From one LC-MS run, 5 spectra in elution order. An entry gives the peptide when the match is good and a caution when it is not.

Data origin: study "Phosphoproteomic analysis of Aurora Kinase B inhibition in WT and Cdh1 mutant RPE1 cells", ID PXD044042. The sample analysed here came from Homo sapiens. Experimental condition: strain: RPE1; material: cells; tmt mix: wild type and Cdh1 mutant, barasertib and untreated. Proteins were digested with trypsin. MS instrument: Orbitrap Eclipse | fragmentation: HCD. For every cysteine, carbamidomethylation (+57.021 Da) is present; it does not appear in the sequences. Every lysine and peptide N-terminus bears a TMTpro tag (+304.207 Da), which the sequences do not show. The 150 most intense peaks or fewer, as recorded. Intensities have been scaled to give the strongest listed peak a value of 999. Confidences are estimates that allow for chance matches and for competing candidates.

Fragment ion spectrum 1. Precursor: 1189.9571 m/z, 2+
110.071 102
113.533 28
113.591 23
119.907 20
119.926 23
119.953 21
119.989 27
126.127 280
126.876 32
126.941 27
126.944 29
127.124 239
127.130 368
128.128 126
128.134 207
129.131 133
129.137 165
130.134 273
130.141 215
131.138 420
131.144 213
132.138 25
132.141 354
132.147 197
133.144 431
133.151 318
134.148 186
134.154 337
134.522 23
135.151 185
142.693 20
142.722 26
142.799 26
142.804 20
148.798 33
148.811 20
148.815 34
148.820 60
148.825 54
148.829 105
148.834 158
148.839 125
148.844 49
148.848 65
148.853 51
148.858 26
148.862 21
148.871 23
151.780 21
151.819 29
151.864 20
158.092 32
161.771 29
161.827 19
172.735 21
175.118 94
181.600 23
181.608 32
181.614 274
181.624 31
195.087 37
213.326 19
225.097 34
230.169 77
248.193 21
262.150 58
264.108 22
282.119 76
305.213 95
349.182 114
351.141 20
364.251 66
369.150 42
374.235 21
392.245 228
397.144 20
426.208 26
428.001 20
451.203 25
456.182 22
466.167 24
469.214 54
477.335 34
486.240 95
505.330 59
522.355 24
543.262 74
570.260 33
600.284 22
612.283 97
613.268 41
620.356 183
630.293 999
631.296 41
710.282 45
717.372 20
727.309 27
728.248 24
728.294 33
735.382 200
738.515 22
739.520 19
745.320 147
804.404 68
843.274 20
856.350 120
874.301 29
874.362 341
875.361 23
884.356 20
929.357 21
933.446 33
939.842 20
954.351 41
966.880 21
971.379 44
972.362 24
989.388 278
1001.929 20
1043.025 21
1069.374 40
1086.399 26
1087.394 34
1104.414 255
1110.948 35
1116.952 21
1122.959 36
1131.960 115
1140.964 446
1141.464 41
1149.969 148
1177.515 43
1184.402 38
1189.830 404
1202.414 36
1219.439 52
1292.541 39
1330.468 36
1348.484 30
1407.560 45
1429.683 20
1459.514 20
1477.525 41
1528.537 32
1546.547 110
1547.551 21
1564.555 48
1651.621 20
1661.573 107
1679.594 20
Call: SLDDS[+79.9663]EEDDDEDSGHSSR (confidence 0.99)
Chemical formula: C82[13C]7H137N24[15N]2O48P
Neutral mass: 2377.900 Da
Order taken from the database: none
Explained peaks: 175.118: y1, 262.150: y2, 349.182: y3, 486.240: y4, 543.262: y5, 630.293: y6, 745.320: y7, 874.362: y8, 989.388: y9, 1104.414: y10, 1219.439: y11, 1348.484: y12, 1477.525: y13, 392.245: b1, 505.330: b2, 620.356: b3, 735.382: b4, 158.092: y1-NH3, 469.214: y4-NH3, 612.283: y6-H2O, 613.268: y6-NH3, 727.309: y7-H2O, 728.294: y7-NH3, 856.350: y8-H2O, 971.379: y9-H2O, 972.362: y9-NH3, 1086.399: y10-H2O, 1087.394: y10-NH3, 1202.414: y11-NH3, 1330.468: y12-H2O, 1459.514: y13-H2O, 1546.547: y14-H3PO4, 1661.573: y15-H3PO4, 717.372: b4-H2O, 804.404: b5-H3PO4, 933.446: b6-H3PO4, 1177.515: b8-H3PO4, 1292.541: b9-H3PO4, 1407.560: b10-H3PO4, 1651.621: b12-H3PO4, 966.880: b15-H3PO4++, 364.251: a1, 477.335: a2, 1140.964: parent-H3PO4++, 195.087: internal GH, 225.097: internal HS, 264.108: internal SGH-H2O, 282.119: internal SGH, 369.150: internal SGHS, 397.144: internal DSGH, 110.071: imm H, 305.213: tag ion, 126.127: reporter, 127.124: reporter, 127.130: reporter, 128.128: reporter, 128.134: reporter, 129.131: reporter, 129.137: reporter, 130.134: reporter, 130.141: reporter, 131.138: reporter, 131.144: reporter, 132.138: reporter, 132.141: reporter, 132.147: reporter, 133.144: reporter, 133.151: reporter, 134.148: reporter, 134.154: reporter, 135.151: reporter, 631.296: y6 isotope, 875.361: y8 isotope, 1141.464: parent-H3PO4++ isotope, 1547.551: y14-H3PO4 isotope

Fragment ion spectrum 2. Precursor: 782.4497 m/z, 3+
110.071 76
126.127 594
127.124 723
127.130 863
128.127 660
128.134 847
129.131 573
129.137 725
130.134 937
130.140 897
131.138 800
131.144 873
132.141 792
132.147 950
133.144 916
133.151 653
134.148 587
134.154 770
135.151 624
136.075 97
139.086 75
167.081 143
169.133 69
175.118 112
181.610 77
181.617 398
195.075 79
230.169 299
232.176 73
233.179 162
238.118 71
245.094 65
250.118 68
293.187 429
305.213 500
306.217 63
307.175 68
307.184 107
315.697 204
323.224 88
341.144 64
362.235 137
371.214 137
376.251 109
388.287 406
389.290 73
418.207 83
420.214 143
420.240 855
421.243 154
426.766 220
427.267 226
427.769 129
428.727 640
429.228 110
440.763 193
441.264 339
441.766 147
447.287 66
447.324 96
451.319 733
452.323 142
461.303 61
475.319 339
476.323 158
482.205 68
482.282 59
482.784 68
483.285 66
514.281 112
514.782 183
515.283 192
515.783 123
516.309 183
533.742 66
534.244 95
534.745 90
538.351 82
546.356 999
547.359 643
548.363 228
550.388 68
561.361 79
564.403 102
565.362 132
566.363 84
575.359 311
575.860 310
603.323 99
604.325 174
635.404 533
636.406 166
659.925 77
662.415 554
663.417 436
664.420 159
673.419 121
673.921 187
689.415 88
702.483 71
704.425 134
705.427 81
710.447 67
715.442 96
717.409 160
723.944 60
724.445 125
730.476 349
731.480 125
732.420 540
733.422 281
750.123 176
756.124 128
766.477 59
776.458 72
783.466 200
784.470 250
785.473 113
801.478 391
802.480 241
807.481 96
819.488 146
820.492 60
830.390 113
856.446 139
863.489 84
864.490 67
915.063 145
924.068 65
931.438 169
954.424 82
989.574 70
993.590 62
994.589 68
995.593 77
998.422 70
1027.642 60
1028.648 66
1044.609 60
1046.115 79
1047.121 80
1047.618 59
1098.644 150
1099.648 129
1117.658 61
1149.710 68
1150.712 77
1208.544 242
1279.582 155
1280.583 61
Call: DPSIKPVTPS[+79.9663]PSK (confidence 0.80); else DPSIKPVT[+79.9663]PSPSK (confidence 0.20)
Neutral mass: 2344.327 Da
Explained peaks, assuming the first: 451.319: y1, 538.351: y2, 635.404: y3, 420.240: b1, 604.325: b3, 717.409: b4, 1149.710: b5, 575.359: b5++, 673.419: b7++, 723.944: b8++, 704.425: y4-H3PO4, 801.478: y5-H3PO4, 1098.644: y8-H3PO4, 689.415: a4, 730.476: internal PSIK, 305.213: tag ion, 126.127: reporter, 127.124: reporter, 127.130: reporter, 128.127: reporter, 128.134: reporter, 129.131: reporter, 129.137: reporter, 130.134: reporter, 130.140: reporter, 131.138: reporter, 131.144: reporter, 132.141: reporter, 132.147: reporter, 133.144: reporter, 133.151: reporter, 134.148: reporter, 134.154: reporter, 135.151: reporter, 306.217: tag ion isotope, 421.243: b1 isotope, 452.323: y1 isotope, 575.860: b5++ isotope, 636.406: y3 isotope, 673.921: b7++ isotope, 705.427: y4-H3PO4 isotope, 731.480: internal PSIK isotope, 802.480: y5-H3PO4 isotope, 1099.648: y8-H3PO4 isotope, 1150.712: b5 isotope

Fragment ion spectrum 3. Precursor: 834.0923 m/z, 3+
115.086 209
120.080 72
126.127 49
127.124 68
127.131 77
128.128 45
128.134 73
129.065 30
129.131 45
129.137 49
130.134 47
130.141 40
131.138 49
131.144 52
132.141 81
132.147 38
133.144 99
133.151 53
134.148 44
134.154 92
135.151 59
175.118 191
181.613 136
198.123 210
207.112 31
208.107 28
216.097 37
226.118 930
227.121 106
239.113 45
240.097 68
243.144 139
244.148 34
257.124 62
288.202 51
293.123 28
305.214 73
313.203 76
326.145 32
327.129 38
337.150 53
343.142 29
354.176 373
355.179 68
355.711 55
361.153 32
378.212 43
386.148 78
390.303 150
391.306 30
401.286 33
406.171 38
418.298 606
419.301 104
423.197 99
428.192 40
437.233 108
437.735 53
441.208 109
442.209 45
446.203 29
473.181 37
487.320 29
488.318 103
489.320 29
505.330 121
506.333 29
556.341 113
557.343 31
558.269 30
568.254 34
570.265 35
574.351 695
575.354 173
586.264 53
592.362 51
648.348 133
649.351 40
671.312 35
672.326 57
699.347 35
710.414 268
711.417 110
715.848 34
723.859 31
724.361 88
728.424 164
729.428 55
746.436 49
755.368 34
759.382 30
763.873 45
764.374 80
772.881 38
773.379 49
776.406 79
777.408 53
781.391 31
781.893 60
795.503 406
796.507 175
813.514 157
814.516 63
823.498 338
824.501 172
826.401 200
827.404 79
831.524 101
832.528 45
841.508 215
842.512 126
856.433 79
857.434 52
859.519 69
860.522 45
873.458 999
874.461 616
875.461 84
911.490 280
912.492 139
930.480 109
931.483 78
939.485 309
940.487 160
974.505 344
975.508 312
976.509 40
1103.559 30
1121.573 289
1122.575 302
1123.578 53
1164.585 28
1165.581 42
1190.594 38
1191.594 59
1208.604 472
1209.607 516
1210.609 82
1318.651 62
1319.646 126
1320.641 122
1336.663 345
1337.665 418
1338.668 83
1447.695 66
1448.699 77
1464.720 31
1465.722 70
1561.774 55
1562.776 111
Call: LSS[+79.9663]PGLPQQSFTPQCSLIR (confidence 0.99)
Chemical formula: C100[13C]7H176N27[15N]2O35PS
Neutral mass: 2499.255 Da
Order taken from the database: P4-G5
Explained peaks: 175.118: y1, 288.202: y2, 401.286: y3, 488.318: y4, 648.348: y5, 776.406: y6, 873.458: y7, 437.233: y7++, 974.505: y8, 1121.573: y9, 1208.604: y10, 1336.663: y11, 1464.720: y12, 1561.774: y13, 781.391: y13++, 418.298: b1, 505.330: b2, 672.326: b3, 826.401: b5, 939.485: b6, 1164.585: b8, 759.382: y6-NH3, 856.433: y7-NH3, 1103.559: y9-H2O, 1190.594: y10-H2O, 1318.651: y11-H2O, 1319.646: y11-NH3, 1447.695: y12-NH3, 723.859: y12-H2O++, 772.881: y13-NH3++, 487.320: b2-H2O, 574.351: b3-H3PO4, 728.424: b5-H3PO4, 841.508: b6-H3PO4, 390.303: a1, 911.490: a6, 198.123: internal PQ-CO, 216.097: internal QS, 226.118: internal PQ, 257.124: internal QQ, 343.142: internal CSL-H2O, 354.176: internal PQQ, 361.153: internal CSL, 386.148: internal PQC, 441.208: internal PQQS, 473.181: internal PQCS, 586.264: internal PQCSL, 699.347: internal PQCSLI, 120.080: imm F, 305.214: tag ion, 126.127: reporter, 127.124: reporter, 127.131: reporter, 128.128: reporter, 128.134: reporter, 129.131: reporter, 129.137: reporter, 130.134: reporter, 130.141: reporter, 131.138: reporter, 131.144: reporter, 132.141: reporter, 132.147: reporter, 133.144: reporter, 133.151: reporter, 134.148: reporter, 134.154: reporter, 135.151: reporter, 227.121: internal PQ isotope, 355.179: internal PQQ isotope, 391.306: a1 isotope, 419.301: b1 isotope, 437.735: y7++ isotope, 442.209: internal PQQS isotope, 489.320: y4 isotope, 506.333: b2 isotope, 575.354: b3-H3PO4 isotope, 649.351: y5 isotope, 729.428: b5-H3PO4 isotope, 773.379: y13-NH3++ isotope, 777.408: y6 isotope, 827.404: b5 isotope, 842.512: b6-H3PO4 isotope, 857.434: y7-NH3 isotope, 874.461: y7 isotope, 875.461: y7 2nd isotope, 912.492: a6 isotope, 940.487: b6 isotope, 975.508: y8 isotope, 976.509: y8 2nd isotope, 1122.575: y9 isotope, 1123.578: y9 2nd isotope, 1209.607: y10 isotope, 1210.609: y10 2nd isotope, 1320.641: y11-NH3 isotope, 1337.665: y11 isotope, 1338.668: y11 2nd isotope, 1448.699: y12-NH3 isotope

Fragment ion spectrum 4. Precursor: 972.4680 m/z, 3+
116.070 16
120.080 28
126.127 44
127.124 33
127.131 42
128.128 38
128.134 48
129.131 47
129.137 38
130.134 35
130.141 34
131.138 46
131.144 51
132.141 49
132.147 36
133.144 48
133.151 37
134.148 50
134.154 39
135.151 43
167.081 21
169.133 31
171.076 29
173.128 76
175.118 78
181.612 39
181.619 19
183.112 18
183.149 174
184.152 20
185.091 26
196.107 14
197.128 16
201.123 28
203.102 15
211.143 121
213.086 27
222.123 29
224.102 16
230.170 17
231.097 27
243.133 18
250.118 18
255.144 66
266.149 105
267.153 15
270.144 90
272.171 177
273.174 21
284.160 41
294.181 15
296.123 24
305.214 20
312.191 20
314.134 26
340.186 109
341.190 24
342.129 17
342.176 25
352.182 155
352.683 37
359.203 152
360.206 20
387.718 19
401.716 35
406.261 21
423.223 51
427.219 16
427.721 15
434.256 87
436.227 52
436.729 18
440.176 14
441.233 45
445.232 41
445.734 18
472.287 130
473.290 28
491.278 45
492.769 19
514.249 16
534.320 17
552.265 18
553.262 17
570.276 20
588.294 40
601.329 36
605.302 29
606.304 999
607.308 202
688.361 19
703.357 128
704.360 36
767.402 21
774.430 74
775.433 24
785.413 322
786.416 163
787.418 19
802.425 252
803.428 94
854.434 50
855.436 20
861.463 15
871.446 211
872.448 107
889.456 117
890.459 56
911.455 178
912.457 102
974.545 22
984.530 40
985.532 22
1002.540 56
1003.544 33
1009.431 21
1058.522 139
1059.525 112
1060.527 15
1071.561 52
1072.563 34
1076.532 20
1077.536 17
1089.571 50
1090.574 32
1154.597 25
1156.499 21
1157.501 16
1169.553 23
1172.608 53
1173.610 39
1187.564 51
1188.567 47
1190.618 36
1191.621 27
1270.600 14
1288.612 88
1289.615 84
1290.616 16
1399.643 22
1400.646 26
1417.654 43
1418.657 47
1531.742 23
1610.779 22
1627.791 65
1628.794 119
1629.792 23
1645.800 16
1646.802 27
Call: EGDPVSLSTPLETEFGS[+79.9663]PSELSPR (confidence 0.99)
Chemical formula: C117[13C]7H197N28[15N]2O48P
Neutral mass: 2914.382 Da
Order taken from the database: P10-E14, G16-S17
Explained peaks: 175.118: y1, 272.171: y2, 359.203: y3, 472.287: y4, 601.329: y5, 688.361: y6, 785.413: y7, 1009.431: y9, 1156.499: y10, 434.256: b1, 491.278: b2, 606.304: b3, 703.357: b4, 802.425: b5, 889.456: b6, 1002.540: b7, 1089.571: b8, 1190.618: b9, 255.144: y2-NH3, 341.190: y3-H2O, 342.176: y3-NH3, 767.402: y7-H2O, 854.434: y8-H3PO4, 911.455: y9-H3PO4, 1058.522: y10-H3PO4, 1187.564: y11-H3PO4, 1288.612: y12-H3PO4, 1417.654: y13-H3PO4, 1627.791: y15-H3PO4, 588.294: b3-H2O, 871.446: b6-H2O, 984.530: b7-H2O, 1071.561: b8-H2O, 1172.608: b9-H2O, 406.261: a1, 774.430: a5, 861.463: a6, 974.545: a7, 167.081: internal PS-H2O, 169.133: internal PV-CO, 173.128: internal SL-CO, 183.112: internal SL-H2O, 183.149: internal PL-CO, 185.091: internal PS, 197.128: internal PV, 201.123: internal SL, 203.102: internal ET-CO, 211.143: internal PL, 213.086: internal DP, 231.097: internal ET, 243.133: internal LE, 266.149: internal PVS-H2O, 284.160: internal PVS, 294.181: internal TPL-H2O, 296.123: internal PSE-H2O, 312.191: internal TPL, 314.134: internal PSE, 340.186: internal PLE, 427.219: internal PSEL, 441.233: internal TPLE, 514.249: internal PSELS, 570.276: internal PLETE, 120.080: imm F, 305.214: tag ion, 126.127: reporter, 127.124: reporter, 127.131: reporter, 128.128: reporter, 128.134: reporter, 129.131: reporter, 129.137: reporter, 130.134: reporter, 130.141: reporter, 131.138: reporter, 131.144: reporter, 132.141: reporter, 132.147: reporter, 133.144: reporter, 133.151: reporter, 134.148: reporter, 134.154: reporter, 135.151: reporter, 184.152: internal PL-CO isotope, 267.153: internal PVS-H2O isotope, 273.174: y2 isotope, 360.206: y3 isotope, 473.290: y4 isotope, 607.308: b3 isotope, 704.360: b4 isotope, 775.433: a5 isotope, 786.416: y7 isotope, 787.418: y7 2nd isotope, 803.428: b5 isotope, 855.436: y8-H3PO4 isotope, 872.448: b6-H2O isotope, 890.459: b6 isotope, 912.457: y9-H3PO4 isotope, 985.532: b7-H2O isotope, 1003.544: b7 isotope, 1059.525: y10-H3PO4 isotope, 1060.527: y10-H3PO4 2nd isotope, 1072.563: b8-H2O isotope, 1090.574: b8 isotope, 1157.501: y10 isotope, 1173.610: b9-H2O isotope, 1188.567: y11-H3PO4 isotope, 1191.621: b9 isotope, 1289.615: y12-H3PO4 isotope, 1290.616: y12-H3PO4 2nd isotope, 1418.657: y13-H3PO4 isotope, 1628.794: y15-H3PO4 isotope, 1629.792: y15-H3PO4 2nd isotope

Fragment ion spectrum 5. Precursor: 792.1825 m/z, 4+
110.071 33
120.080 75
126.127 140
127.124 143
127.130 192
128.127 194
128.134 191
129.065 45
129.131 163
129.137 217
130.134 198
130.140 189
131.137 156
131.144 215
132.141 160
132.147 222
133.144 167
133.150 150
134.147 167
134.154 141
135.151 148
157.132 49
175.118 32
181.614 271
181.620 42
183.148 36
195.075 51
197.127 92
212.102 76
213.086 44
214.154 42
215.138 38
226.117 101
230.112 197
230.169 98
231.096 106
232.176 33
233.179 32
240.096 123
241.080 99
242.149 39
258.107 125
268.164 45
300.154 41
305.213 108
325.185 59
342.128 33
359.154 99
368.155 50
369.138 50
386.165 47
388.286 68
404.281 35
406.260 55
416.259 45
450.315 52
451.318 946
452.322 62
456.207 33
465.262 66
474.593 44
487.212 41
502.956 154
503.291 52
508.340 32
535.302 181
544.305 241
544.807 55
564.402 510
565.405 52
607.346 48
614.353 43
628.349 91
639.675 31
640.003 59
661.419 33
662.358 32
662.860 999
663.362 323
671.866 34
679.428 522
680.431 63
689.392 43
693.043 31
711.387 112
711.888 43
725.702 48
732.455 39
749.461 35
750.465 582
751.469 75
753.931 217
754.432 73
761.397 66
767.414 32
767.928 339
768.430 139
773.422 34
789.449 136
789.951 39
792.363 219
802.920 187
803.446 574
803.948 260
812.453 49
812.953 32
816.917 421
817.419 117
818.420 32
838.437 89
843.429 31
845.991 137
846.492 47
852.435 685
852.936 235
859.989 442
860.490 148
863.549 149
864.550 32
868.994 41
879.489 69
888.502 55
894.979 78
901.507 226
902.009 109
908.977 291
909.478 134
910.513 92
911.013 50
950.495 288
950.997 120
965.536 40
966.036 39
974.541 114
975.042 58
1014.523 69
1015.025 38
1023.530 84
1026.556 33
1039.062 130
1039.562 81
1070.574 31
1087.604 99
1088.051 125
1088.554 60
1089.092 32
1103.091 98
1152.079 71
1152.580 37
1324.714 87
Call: TEPEGLRPAS[+79.9663]PLALTQEQLADLK (confidence 0.99)
Chemical formula: C124[13C]14H232N31[15N]4O46P
Neutral mass: 3164.701 Da
Order taken from the database: P3-E4, G5-R7, P8-A9, S10-L12, T15-Q16
Explained peaks: 451.318: y1, 564.402: y2, 679.428: y3, 750.465: y4, 863.549: y5, 406.260: b1, 535.302: b2, 761.397: b4, 1087.604: b7, 544.305: b7++, 628.349: b9++, 816.917: b12++, 852.435: b13++, 908.977: b14++, 1023.530: b16++, 1088.051: b17++, 1152.079: b18++, 661.419: y3-H2O, 732.455: y4-H2O, 1070.574: b7-NH3, 1324.714: b10-H3PO4, 662.860: b10-H3PO4++, 711.387: b11-H3PO4++, 767.928: b12-H3PO4++, 803.446: b13-H3PO4++, 843.429: b13-H2O++, 859.989: b14-H3PO4++, 910.513: b15-H3PO4++, 950.495: b15-H2O++, 974.541: b16-H3PO4++, 1014.523: b16-H2O++, 1039.062: b17-H3PO4++, 1103.091: b18-H3PO4++, 197.127: internal LT-H2O, 212.102: internal TQ-H2O, 214.154: internal QL-CO, 215.138: internal LT, 230.112: internal TQ, 240.096: internal QE-H2O, 242.149: internal QL, 258.107: internal QE, 300.154: internal EGL, 359.154: internal TQE, 368.155: internal QEQ-H2O, 386.165: internal QEQ, 487.212: internal TQEQ, 305.213: tag ion, 126.127: reporter, 127.124: reporter, 127.130: reporter, 128.127: reporter, 128.134: reporter, 129.131: reporter, 129.137: reporter, 130.134: reporter, 130.140: reporter, 131.137: reporter, 131.144: reporter, 132.141: reporter, 132.147: reporter, 133.144: reporter, 133.150: reporter, 134.147: reporter, 134.154: reporter, 135.151: reporter, 452.322: y1 isotope, 544.807: b7++ isotope, 565.405: y2 isotope, 663.362: b10-H3PO4++ isotope, 680.431: y3 isotope, 711.888: b11-H3PO4++ isotope, 751.469: y4 isotope, 768.430: b12-H3PO4++ isotope, 803.948: b13-H3PO4++ isotope, 817.419: b12++ isotope, 852.936: b13++ isotope, 860.490: b14-H3PO4++ isotope, 864.550: y5 isotope, 909.478: b14++ isotope, 911.013: b15-H3PO4++ isotope, 950.997: b15-H2O++ isotope, 975.042: b16-H3PO4++ isotope, 1015.025: b16-H2O++ isotope, 1039.562: b17-H3PO4++ isotope, 1088.554: b17++ isotope, 1152.580: b18++ isotope